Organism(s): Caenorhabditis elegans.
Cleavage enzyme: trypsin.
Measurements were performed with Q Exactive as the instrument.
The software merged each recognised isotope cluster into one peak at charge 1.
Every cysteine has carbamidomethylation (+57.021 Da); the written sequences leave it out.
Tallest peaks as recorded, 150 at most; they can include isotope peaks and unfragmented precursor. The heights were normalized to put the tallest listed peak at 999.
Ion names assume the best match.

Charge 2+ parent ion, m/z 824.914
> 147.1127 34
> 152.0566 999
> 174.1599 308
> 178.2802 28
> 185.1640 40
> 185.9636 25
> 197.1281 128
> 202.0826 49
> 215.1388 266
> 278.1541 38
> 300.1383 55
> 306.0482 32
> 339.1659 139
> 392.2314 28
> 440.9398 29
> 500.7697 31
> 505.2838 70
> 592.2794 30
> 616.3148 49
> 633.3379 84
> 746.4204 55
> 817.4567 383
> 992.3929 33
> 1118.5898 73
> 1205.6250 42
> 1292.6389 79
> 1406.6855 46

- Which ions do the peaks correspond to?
    147.1127 y1
  278.1541 y2
  505.2838 y4
  633.3379 y5
  746.4204 y6
  817.4567 y7
  1118.5898 y10
  1205.6250 y11
  1292.6389 y12
  1406.6855 y13
  616.3148 y5-NH3
  339.1659 b3-H2O
  215.1388 a2
  202.0826 internal NS

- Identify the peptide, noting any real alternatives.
  ELNSSDSVAIQNLMK
Confidence in the match: near certain, 99%

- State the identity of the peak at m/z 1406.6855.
  That peak, m/z 1406.6855, is y13: the last 13 residues (NSSDSVAIQNLMK), charge 1+.